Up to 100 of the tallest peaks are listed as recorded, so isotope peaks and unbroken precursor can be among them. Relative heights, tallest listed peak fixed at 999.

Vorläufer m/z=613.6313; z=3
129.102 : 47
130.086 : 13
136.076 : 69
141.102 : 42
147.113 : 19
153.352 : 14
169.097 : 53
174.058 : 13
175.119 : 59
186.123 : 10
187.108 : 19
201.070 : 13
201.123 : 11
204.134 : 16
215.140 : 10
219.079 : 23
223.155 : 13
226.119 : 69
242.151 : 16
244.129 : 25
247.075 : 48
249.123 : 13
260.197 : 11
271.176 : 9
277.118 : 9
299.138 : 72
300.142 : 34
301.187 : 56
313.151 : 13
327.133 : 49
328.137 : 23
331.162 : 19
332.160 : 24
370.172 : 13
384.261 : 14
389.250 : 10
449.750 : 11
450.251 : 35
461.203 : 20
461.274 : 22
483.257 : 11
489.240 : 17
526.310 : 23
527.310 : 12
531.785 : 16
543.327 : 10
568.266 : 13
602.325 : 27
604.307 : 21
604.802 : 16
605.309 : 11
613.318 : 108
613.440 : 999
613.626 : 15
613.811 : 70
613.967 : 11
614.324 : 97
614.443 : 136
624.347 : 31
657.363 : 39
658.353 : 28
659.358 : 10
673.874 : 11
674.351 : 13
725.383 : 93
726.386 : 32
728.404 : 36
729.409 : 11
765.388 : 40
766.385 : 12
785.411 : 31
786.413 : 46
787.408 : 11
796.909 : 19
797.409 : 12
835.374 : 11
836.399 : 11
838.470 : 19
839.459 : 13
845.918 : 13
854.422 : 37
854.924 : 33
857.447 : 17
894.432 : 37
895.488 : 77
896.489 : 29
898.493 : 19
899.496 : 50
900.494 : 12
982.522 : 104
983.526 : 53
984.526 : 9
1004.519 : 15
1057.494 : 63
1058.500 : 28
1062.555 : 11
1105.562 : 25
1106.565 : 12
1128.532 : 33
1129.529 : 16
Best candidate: MDMDKITFEANNKPGK
Conf.: 99%
Mods: none
Chemical formula: C78H127N21O26S2
Theoretical neutral mass: 1837.8703 Da
Cleavages seen: 12 of 15
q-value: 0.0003
Protein match: Apolipophorin (PSYICH_LOCUS3168, A0A9P0CET2)
Organism: Psylliodes chrysocephalus
Neutral mass: 1837.872 Da
Residues the ladder does not order: M3-D4, K5-I6, N12-K13
Annotation: y3 301.19 | b2 247.08 | y1-H2O 129.10 | y6 657.36 | y15(2+) 854.42 | y7 728.40 | y15(2+) isotope 854.92 | y10 1105.56 | a2 219.08 | y1 147.11 | y2-NH3 187.11 | y14(2+) 796.91 | y8 857.45 | y2 204.13 | prec(3+) 613.63 | y9 1004.52 | y15-NH3(2+) 845.92 | y1-NH3 130.09 | y10 isotope 1106.57 | y14(2+) isotope 797.41 | y12(2+) 673.87 | b7 835.37 | y7 isotope 729.41 | y5 543.33 | y2-H2O 186.12
Likely also present: YYIQMHTIR/2 at m/z 612.81, with y1 175.12 | b2 327.13 | y3 389.25 | y4 526.31 | y6 785.41 | y7 898.49

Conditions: Sampled organism(s): Psylliodes chrysocephalus. The sample: material: whole body, adult females (pool of 4). Digestion of the proteins employed trypsin. MS/MS on Q Exactive, fragmentation by HCD.